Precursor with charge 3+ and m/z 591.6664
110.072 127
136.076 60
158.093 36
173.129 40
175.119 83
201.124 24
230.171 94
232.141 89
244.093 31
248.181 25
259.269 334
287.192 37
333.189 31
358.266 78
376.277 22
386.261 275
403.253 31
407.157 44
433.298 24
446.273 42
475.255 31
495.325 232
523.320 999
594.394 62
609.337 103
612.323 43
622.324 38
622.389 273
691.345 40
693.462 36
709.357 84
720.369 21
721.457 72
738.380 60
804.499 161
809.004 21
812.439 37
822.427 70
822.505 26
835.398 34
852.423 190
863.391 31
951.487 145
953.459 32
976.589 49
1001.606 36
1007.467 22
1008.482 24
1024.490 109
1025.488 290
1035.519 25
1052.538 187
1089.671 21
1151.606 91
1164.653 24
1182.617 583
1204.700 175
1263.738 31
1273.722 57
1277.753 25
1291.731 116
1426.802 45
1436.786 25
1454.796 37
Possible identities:
* [+229.1629]-GVHVVTVNEYLASR [very high, 99%]
PTMs: a TMT 6/10/11-plex tag on the N-terminus | Formula: C76[13C]4H130N21[15N]O23 | Calculated monoisotopic mass: 1771.9784 Da | Intensity explained: 59% | Bonds covered: 12 of 13 | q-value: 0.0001 | Source protein: Protein translocase subunit SecA (secA, P28366) | Residues: 123-136 | Measured neutral mass: 1771.977 Da
Fragment ions:
523.320 b3
386.261 b2
622.389 b4
495.325 a3
852.423 y7
1052.538 y9
804.499 b6-H2O
951.487 y8
110.072 immonium H
609.337 y5
230.171 whole tag
1151.606 y10
175.119 y1
358.266 a2
721.457 b5
594.394 a4
738.380 y6
136.076 immonium Y
407.157 NEY internal
446.273 y4
173.129 VT-CO internal
287.192 b1
693.462 a5
158.093 y1-NH3
835.398 y7-NH3
244.093 NE internal
333.189 y3
822.505 b6
1035.519 y9-NH3
201.124 VT internal
1164.653 b9
720.369 y6-H2O

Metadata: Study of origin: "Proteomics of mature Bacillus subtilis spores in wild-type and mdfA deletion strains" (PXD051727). This sample is of Bacillus subtilis PY79 origin. Sample details: strain: PY79; material: mature spores; extract: high pH reversed-phase peptide fraction; fraction: 5. Protease used: trypsin. Spectra were acquired on Orbitrap Fusion.